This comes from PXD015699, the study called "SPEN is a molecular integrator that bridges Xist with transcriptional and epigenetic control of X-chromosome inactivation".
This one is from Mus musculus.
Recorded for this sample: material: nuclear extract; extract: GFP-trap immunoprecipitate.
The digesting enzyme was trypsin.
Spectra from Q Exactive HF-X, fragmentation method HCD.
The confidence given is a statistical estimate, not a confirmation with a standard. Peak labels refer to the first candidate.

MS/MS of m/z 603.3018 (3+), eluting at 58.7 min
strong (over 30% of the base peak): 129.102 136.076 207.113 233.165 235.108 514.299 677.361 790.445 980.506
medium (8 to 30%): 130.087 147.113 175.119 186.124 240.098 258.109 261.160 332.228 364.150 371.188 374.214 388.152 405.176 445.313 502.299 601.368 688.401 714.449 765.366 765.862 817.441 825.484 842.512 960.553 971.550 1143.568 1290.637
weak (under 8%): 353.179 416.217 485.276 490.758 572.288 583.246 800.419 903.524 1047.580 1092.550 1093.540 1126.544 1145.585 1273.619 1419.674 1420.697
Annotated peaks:
m/z 147.113: y1
m/z 332.228: y3
m/z 445.313: y4
m/z 688.401: y6
m/z 817.441: y7
m/z 980.506: y8
m/z 490.758: y8^2
m/z 1143.568: y9
m/z 572.288: y9^2
m/z 1290.637: y10
m/z 1419.674: y11
m/z 261.160: b2
m/z 129.102: y1-18
m/z 130.087: y1-17
m/z 800.419: y7-17
m/z 1126.544: y9-17
m/z 1273.619: y10-17
m/z 765.366: y12-18^2
m/z 765.862: y12-17^2
m/z 233.165: a2
m/z 186.124: int(GK)
m/z 240.098: int(QE-18)
m/z 258.109: int(QE)
m/z 405.176: int(QEF)
m/z 136.076: immonium Y
Top hit: FLQEFYYENELGKK - 99%
PTMs: none; Chemical formula: C86H122N18O25; Precursor error: +0.4 ppm; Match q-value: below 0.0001; Protein: DNA replication licensing factor MCM7 (Mcm7, Q61881); Species: Mus musculus; Neutral mass: 1806.884 Da; Residues whose order the peaks leave open: F1-L2, N9-E10, G12-K13